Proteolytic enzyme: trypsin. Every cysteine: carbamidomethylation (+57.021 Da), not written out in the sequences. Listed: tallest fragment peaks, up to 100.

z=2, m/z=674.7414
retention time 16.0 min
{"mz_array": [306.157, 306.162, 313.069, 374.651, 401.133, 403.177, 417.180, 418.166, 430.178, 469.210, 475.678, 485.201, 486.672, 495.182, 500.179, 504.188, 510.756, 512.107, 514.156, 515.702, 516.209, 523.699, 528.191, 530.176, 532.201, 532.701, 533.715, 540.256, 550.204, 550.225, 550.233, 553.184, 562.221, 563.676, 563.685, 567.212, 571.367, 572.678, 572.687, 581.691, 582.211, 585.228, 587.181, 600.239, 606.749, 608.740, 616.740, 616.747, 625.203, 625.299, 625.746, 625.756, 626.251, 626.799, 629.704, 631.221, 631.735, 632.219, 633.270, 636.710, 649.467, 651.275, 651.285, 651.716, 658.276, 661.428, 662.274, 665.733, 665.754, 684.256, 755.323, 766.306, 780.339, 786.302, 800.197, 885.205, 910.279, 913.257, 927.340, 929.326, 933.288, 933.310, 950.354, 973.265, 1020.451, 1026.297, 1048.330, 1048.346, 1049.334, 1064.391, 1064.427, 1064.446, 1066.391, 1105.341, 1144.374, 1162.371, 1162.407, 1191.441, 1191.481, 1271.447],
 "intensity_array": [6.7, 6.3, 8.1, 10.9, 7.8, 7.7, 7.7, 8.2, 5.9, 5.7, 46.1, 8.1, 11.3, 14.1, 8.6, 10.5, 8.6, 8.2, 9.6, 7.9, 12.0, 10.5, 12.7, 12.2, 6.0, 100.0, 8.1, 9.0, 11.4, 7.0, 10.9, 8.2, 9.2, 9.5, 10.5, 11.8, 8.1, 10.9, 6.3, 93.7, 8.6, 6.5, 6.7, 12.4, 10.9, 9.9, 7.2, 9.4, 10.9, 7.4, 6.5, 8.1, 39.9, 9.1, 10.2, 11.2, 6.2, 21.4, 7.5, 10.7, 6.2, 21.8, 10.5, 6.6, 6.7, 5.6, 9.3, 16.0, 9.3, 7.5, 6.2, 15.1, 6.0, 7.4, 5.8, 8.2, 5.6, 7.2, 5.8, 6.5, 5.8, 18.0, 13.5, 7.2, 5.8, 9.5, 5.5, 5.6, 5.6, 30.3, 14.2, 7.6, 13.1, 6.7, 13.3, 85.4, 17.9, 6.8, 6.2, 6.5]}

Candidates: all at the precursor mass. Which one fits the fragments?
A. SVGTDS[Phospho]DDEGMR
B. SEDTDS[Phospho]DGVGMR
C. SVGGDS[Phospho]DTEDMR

C. Matching b and y ions: 6 for A, 2 for B and 11 for C.

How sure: secure
Fragment matches: 306.16 [y2], 374.65 [y6-H2O(2+)], 403.18 [y3-H2O], 418.17 [y7-H3PO4(2+)], 475.68 [y8-H3PO4(2+)], 485.20 [b6-H3PO4], 504.19 [y9-H3PO4(2+)], 532.70 [y10-H3PO4(2+)], 550.23 [y4], 553.18 [y9(2+)], 572.69 [y10-H2O(2+)], 581.69 [y10(2+)], 625.76 [p-H3PO4(2+)], 631.22 [y11(2+)], 633.27 [y5-H2O], 651.28 [y5], 665.73 [p-H2O(2+)], 766.31 [y6], 910.28 [b9-H2O], 933.31 [y7], 950.35 [y8-H3PO4], 1048.33 [y8], 1049.33 [y8 isotope], 1064.39 [y10-H3PO4], 1105.34 [y9], 1144.37 [y10-H2O], 1162.37 [y10]